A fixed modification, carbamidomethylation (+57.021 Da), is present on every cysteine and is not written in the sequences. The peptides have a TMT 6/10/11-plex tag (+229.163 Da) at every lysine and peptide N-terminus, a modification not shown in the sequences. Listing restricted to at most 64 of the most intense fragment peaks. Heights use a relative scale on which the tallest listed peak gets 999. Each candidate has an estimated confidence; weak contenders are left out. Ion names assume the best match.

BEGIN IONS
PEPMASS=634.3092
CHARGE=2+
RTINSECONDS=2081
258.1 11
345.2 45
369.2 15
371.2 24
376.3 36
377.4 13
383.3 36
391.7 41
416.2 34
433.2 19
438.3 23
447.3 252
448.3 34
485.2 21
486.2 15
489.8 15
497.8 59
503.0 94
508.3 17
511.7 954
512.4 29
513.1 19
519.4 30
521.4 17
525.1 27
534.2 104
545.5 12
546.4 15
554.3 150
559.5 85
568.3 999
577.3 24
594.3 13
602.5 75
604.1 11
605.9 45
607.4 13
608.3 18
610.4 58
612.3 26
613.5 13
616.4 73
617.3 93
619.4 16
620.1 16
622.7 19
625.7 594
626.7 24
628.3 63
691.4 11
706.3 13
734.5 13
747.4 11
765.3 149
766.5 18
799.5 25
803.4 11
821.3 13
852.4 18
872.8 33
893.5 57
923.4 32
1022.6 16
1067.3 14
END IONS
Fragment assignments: y8+ = 923.4; b1+ = 345.2; b2+ = 416.2; b4+ = 628.3; b5+ = 765.3; b6+ = 893.5; b6++ = 447.3; b7++ = 511.7; b8++ = 568.3; b4-H2O+ = 610.4; b8-H2O++ = 559.5; precursor-H2O++ = 625.7; b5+ isotope = 766.5
Top candidate: DAPDHQELN - 99%
Error: -0.4 ppm | Intensity explained: 68% | Cleavages seen: 7 of 8 | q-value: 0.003 | From protein: Complement C3 (C3, P01024) | Location: 1285-1293 | Protein's organism: Homo sapiens | Precursor neutral mass: 1266.604 Da | Specificity: one end was not made by the enzyme

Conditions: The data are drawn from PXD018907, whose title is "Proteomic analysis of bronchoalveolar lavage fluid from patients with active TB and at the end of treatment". Organism(s): Homo sapiens. The sample: material: bronchoalveolar lavage fluid supernatant; mixed groups: active TB pretreatment and end of treatment in one TMT set; extract: albumin and IgG depleted, C18 StageTip fractionated peptides; fraction: fraction 1. Proteolytic enzyme: trypsin. MS/MS on Orbitrap Fusion Lumos, fragmentation by CID. Fragment m/z values are accurate only to about 0.5.